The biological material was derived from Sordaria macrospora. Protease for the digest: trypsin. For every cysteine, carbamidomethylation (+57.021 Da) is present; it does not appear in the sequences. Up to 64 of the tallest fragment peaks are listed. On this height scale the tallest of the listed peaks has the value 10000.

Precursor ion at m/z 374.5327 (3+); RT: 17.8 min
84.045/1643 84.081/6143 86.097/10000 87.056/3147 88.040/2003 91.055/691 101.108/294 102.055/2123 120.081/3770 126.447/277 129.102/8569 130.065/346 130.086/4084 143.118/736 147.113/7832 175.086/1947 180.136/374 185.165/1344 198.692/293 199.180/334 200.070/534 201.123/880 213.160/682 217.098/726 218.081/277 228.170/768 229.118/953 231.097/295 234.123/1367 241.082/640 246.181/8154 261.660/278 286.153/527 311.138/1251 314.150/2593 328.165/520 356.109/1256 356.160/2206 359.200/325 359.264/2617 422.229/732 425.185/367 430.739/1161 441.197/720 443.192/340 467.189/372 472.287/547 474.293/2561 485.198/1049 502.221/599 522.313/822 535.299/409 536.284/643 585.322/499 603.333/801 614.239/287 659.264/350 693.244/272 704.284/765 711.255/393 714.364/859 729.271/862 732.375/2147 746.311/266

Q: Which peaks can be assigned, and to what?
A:
- 147.113: y1
- 246.181: y2
- 359.264: y3
- 180.136: y3^2+
- 474.293: y4
- 603.333: y5
- 732.375: y6
- 430.739: y7^2+
- 129.102: y1-H2O
- 130.086: y1-NH3
- 228.170: y2-H2O
- 585.322: y5-H2O
- 714.364: y6-H2O
- 422.229: y7-NH3^2+
- 87.056: a1
- 234.123: a2
- 185.165: IV-CO internal
- 201.123: DI-CO internal
- 213.160: IV internal
- 229.118: DI internal
- 84.045: imm. E-H2O
- 84.081: imm. K-NH3
- 86.097: imm. L/I
- 88.040: imm. D
- 101.108: imm. K
- 102.055: imm. E
- 120.081: imm. F

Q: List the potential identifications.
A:
1. NFKEEDIVK - 0.99

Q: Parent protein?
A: Uncharacterized protein (SMACR_07978, A0A8S8ZTL5), residues 72 to 80.

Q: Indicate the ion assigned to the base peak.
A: At m/z 86.097 the ion is imm. L/I, which denotes the immonium ion of leucine or isoleucine.